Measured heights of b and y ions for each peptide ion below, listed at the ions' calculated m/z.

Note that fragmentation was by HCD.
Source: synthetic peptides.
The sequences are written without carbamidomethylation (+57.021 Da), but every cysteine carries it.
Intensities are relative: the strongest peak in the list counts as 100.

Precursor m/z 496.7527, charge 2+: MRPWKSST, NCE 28
873.440 [4.5] <b7>
861.458 [2.0] <y7>
786.408 [22.6] <b6>
705.357 [27.0] <y6>
699.376 [100.0] <b5>
608.304 [2.7] <y5>
571.281 [45.2] <b4>
437.224 [50.8] <b7++>
431.233 [3.7] <y7++>
422.225 [18.4] <y4>
393.708 [59.0] <b6++>
385.202 [19.3] <b3>
353.182 [4.0] <y6++>
350.192 [10.8] <b5++>
294.130 [5.9] <y3>
288.149 [53.6] <b2>
207.098 [29.3] <y2>
120.066 [20.3] <y1>

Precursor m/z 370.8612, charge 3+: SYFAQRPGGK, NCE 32
860.474 [5.6] <y8>
713.405 [100.0] <y7>
642.368 [71.7] <y6>
514.310 [28.2] <y5>
430.741 [29.0] <y8++>
358.208 [40.0] <y4>
357.206 [49.3] <y7++>
321.688 [11.1] <y6++>
261.156 [11.1] <y3>
251.103 [17.1] <b2>
204.134 [7.7] <y2>
147.113 [22.2] <y1>

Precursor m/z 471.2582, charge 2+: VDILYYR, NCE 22
842.441 [58.1] <y6>
727.414 [88.3] <y5>
614.330 [100.0] <y4>
604.334 [2.0] <b5>
501.246 [88.9] <y3>
441.271 [8.0] <b4>
421.724 [0.4] <y6++>
364.211 [21.4] <y5++>
338.182 [13.0] <y2>
328.187 [39.1] <b3>
307.668 [0.9] <y4++>
215.103 [51.1] <b2>
175.119 [3.6] <y1>

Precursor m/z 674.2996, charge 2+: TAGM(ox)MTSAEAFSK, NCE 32
1246.544 [1.2] <y12>
1175.507 [27.7] <y11>
1118.486 [5.4] <y10>
971.450 [39.1] <y9>
967.386 [1.8] <b10>
840.410 [100.0] <y8>
767.306 [0.6] <b8>
739.362 [68.8] <y7>
696.269 [1.0] <b7>
652.330 [32.4] <y6>
623.776 [3.0] <y12++>
609.237 [1.1] <b6>
588.257 [2.7] <y11++>
581.293 [22.4] <y5>
559.746 [8.0] <y10++>
508.189 [7.4] <b5>
486.229 [1.0] <y9++>
452.250 [44.1] <y4>
381.213 [41.6] <y3>
377.149 [20.1] <b4>
234.145 [50.6] <y2>
230.114 [87.9] <b3>
173.092 [52.1] <b2>
147.113 [16.5] <y1>

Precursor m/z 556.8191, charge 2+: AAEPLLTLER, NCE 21
1041.594 [0.3] <y9>
970.557 [4.0] <y8>
938.519 [0.4] <b9>
841.514 [55.0] <y7>
809.477 [0.4] <b8>
744.461 [2.9] <y6>
696.393 [1.0] <b7>
631.377 [8.1] <y5>
595.345 [4.8] <b6>
521.301 [1.4] <y9++>
518.293 [17.0] <y4>
485.782 [22.7] <y8++>
482.261 [3.1] <b5>
421.261 [100.0] <y7++>
417.246 [6.2] <y3>
372.734 [1.5] <y6++>
369.177 [1.1] <b4>
316.192 [0.1] <y5++>
304.162 [2.7] <y2>
272.124 [28.8] <b3>
175.119 [1.6] <y1>
143.081 [28.4] <b2>

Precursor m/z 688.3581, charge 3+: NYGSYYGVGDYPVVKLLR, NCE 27
1159.683 [10.3] <y10>
893.480 [100.0] <y16++>
864.970 [9.0] <y15++>
824.572 [8.6] <y7>
821.454 [12.6] <y14++>
739.922 [26.0] <y13++>
658.390 [18.7] <y12++>
629.880 [2.8] <y11++>
580.345 [7.8] <y10++>
551.835 [2.2] <y9++>
529.382 [4.0] <y4>
494.321 [9.1] <y8++>
412.789 [3.7] <y7++>
335.135 [3.4] <b3>
278.114 [9.3] <b2>
175.119 [8.4] <y1>

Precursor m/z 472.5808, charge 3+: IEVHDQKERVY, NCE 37
1074.533 [13.9] <y8>
937.474 [92.9] <y7>
822.447 [51.6] <y6>
694.388 [28.5] <y5>
651.826 [16.3] <y10++>
594.288 [6.4] <b5>
587.304 [16.4] <y9++>
566.293 [29.7] <y4>
537.770 [100.0] <y8++>
469.241 [7.8] <y7++>
437.251 [22.2] <y3>
243.134 [17.2] <b2>
240.134 [11.8] <b4++>
182.081 [40.8] <y1>

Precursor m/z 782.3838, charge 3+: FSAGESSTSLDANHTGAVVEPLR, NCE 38
1578.823 [6.2] <y15>
1491.791 [6.6] <y14>
1378.707 [22.3] <y13>
1263.680 [19.6] <y12>
1192.643 [18.2] <y11>
1078.600 [34.7] <y10>
1020.503 [3.7] <y20++>
941.541 [74.7] <y9>
927.471 [10.0] <y18++>
883.955 [5.8] <y17++>
840.494 [72.7] <y8>
789.915 [10.0] <y15++>
783.472 [14.3] <y7>
746.399 [2.9] <y14++>
712.435 [18.1] <y6>
689.857 [6.6] <y13++>
632.344 [3.8] <y12++>
613.367 [27.8] <y5>
596.825 [3.9] <y11++>
539.804 [12.0] <y10++>
514.298 [25.5] <y4>
385.256 [100.0] <y3>
363.166 [4.9] <b4>
306.145 [2.4] <b3>
288.203 [3.1] <y2>
235.108 [33.6] <b2>
175.119 [48.5] <y1>

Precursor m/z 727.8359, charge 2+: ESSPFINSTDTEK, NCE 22
1325.622 [0.2] <y12>
1308.559 [0.4] <b12>
1238.590 [3.6] <y11>
1179.516 [0.3] <b11>
1151.558 [21.7] <y10>
1078.469 [0.5] <b10>
1054.505 [5.1] <y9>
963.442 [0.3] <b9>
907.437 [17.7] <y8>
862.394 [0.6] <b8>
794.353 [49.7] <y7>
775.362 [2.0] <b7>
680.310 [15.7] <y6>
663.315 [1.6] <y12++>
661.319 [5.5] <b6>
619.799 [40.7] <y11++>
593.278 [4.3] <y5>
576.283 [100.0] <y10++>
548.235 [2.8] <b5>
527.756 [0.8] <y9++>
492.230 [2.9] <y4>
454.222 [0.2] <y8++>
401.167 [0.5] <b4>
377.203 [2.9] <y3>
304.114 [6.8] <b3>
276.155 [1.8] <y2>
217.082 [3.6] <b2>
147.113 [2.5] <y1>

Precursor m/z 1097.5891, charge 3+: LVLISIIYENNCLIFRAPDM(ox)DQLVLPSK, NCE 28
1483.262 [6.7] <y25++>
1432.750 [4.2] <b12>
1426.720 [24.0] <y24++>
1383.204 [10.1] <y23++>
1329.672 [6.2] <y12>
1326.662 [31.1] <y22++>
1318.167 [8.9] <b22++>
1270.120 [33.7] <y21++>
1258.635 [8.8] <y11>
1188.588 [14.7] <y20++>
1124.067 [7.0] <y19++>
1046.555 [6.1] <y9>
873.466 [8.3] <y15++>
816.924 [6.6] <y14++>
784.493 [7.5] <y7>
752.528 [4.3] <b7>
639.444 [11.1] <b6>
543.350 [6.8] <y5>
526.360 [19.7] <b5>
444.282 [39.7] <y4>
439.328 [11.0] <b4>
331.198 [100.0] <y3>
326.244 [78.2] <b3>
234.145 [9.5] <y2>
213.160 [88.7] <b2>
147.113 [10.0] <y1>